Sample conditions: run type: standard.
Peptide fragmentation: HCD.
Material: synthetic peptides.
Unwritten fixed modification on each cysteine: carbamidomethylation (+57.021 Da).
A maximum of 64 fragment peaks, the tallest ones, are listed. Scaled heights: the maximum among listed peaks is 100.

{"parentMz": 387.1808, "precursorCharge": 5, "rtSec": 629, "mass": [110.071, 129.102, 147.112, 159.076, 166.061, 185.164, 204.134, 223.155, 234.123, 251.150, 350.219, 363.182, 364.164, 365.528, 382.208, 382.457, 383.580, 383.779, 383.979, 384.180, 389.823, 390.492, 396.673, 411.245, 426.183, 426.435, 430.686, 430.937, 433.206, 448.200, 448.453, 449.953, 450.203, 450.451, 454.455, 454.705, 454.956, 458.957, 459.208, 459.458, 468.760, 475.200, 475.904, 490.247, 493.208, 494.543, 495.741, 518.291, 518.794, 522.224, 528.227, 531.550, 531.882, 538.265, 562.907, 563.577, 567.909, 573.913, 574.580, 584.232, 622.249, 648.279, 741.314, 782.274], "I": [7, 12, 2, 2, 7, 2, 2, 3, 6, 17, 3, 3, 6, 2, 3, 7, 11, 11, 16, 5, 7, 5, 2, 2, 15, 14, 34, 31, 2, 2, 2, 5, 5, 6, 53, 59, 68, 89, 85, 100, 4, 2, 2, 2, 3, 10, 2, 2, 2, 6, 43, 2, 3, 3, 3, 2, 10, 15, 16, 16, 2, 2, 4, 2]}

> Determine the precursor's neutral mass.
The calculation (m/z − 1.00728) × 5 returns 1930.868 Da.

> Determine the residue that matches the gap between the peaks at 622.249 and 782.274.
Here the gap is 160.025, a match for cysteine (C) with carbamidomethylation with its residue mass of 160.031.

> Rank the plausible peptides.
VIHTGEKPCKCEECGK
Conf.: 99%
Competing matches: none

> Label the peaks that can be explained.
147.112: y1+ +K
204.134: y2+ +G
364.164: y3+ +C
493.208: y4+ +E
622.249: y5+ +E
782.274: y6+ +C
584.232: y9++ +PCK
389.823: y9+++
648.279: y10++ +K
741.314: y12++ +GE
494.543: y12+++
528.227: y13+++ +T
573.913: y14+++ +H
350.219: b3+ +VIH
129.102: y1-H2O+
475.200: y4-H2O+
185.164: a2+
383.580: parent-H2O^5
383.779: parent-NH3^5
110.071: immonium H
383.979: parent-NH3^5 M+1
384.180: parent-NH3^5 M+2

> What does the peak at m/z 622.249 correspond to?
The m/z 622.249 peak is y5+, meaning the last 5 residues (EECGK), charge 1+.

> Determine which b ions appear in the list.
b3.

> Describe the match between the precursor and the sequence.
From the calculated m/z, 387.1813, an error of -1.2 ppm follows.